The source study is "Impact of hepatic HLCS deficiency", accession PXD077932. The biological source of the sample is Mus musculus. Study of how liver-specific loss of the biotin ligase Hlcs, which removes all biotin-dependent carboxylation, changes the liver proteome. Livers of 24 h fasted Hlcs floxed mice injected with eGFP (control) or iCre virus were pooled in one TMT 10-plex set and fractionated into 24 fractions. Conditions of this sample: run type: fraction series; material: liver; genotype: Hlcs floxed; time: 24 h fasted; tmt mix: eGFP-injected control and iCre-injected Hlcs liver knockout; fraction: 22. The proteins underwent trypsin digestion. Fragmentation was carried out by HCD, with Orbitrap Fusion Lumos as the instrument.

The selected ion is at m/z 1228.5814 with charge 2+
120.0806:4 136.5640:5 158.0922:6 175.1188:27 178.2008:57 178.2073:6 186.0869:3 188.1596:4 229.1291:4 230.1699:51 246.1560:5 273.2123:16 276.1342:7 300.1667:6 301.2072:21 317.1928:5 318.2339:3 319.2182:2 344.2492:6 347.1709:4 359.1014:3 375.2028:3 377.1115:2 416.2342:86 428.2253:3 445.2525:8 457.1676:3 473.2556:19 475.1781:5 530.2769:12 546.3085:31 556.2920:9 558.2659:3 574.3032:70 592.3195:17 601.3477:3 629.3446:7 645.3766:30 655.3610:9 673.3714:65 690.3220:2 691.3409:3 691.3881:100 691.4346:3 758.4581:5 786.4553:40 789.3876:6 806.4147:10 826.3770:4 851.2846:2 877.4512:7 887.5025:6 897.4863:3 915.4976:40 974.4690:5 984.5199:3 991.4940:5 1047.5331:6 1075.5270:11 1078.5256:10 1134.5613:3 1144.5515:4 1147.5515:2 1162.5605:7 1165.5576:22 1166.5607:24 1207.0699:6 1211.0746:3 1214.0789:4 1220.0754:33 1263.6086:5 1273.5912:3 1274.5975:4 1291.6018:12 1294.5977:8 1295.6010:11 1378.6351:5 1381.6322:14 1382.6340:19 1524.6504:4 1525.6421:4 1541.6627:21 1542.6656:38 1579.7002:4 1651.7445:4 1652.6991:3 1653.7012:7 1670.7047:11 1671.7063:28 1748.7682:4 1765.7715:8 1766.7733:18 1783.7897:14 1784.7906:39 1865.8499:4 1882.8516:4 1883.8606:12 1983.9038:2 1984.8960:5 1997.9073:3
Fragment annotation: 175.1188 y1 +R; 246.1560 y2 +A; 317.1928 y3 +A; 445.2525 y4 +Q; 592.3195 y5 +F; 691.3881 y6 +V; 806.4147 y7 +D; 877.4512 y8 +A; 991.4940 y9 +N; 1078.5256 y10 +S; 1165.5576 y11 +S; 1294.5977 y12 +E; 1381.6322 y13 +S; 1541.6627 y14 +C[Carbamidomethyl]; 1670.7047 y15 +E; 1783.7897 y16 +L; 1882.8516 y17 +V; 1983.9038 y18 +T; 301.2072 b1 +[TMT6plex]-A; 416.2342 b2 +D; 473.2556 b3 +G; 574.3032 b4 +T; 673.3714 b5 +V; 786.4553 b6 +L; 915.4976 b7 +E; 1075.5270 b8 +C[Carbamidomethyl]; 1162.5605 b9 +S; 1291.6018 b10 +E; 1378.6351 b11 +S; 1579.7002 b13 +SN; 1765.7715 b15 +AD; 158.0922 y1-NH3; 229.1291 y2-NH3; 300.1667 y3-NH3; 428.2253 y4-NH3; 789.3876 y7-NH3; 974.4690 y9-NH3; 1147.5515 y11-H2O; 1652.6991 y15-H2O; 1766.7733 y16-NH3; 556.2920 b4-H2O; 655.3610 b5-H2O; 897.4863 b7-H2O; 1144.5515 b9-H2O; 1273.5912 b10-H2O; 273.2123 a1; 546.3085 a4; 645.3766 a5; 758.4581 a6; 887.5025 a7; 1047.5331 a8; 1134.5613 a9; 1263.6086 a10; 1220.0754 precursor-NH3²⁺; 186.0869 internal-NA; 276.1342 internal-FQ; 347.1709 internal-FQA; 359.1014 internal-EC[Carbamidomethyl]S-H2O; 375.2028 internal-VFQ; 377.1115 internal-EC[Carbamidomethyl]S; 120.0806 immonium F; 230.1699 intact tag; 1166.5607 y11 iso1; 1295.6010 y12 iso1; 1382.6340 y13 iso1; 1542.6656 y14 iso1; 1984.8960 y18 iso1
Possible peptides:
  [TMT6plex]-ADGTVLEC[Carbamidomethyl]SESSNADVFQAAR | firm, 99%
Mods: a TMT 6/10/11-plex tag on the N-terminus and carbamidomethylation on C8; Molecular formula: C98[13C]4H163N28[15N]O39S; Monoisotopic mass: 2455.1488 Da; Precursor error: -0.2 ppm; Explained intensity: 80%; Backbone bonds with an ion: 20 of 20; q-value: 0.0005; Source protein: L-gulonolactone oxidase (Gulo, P58710); Location: 148-168; Taxon: Mus musculus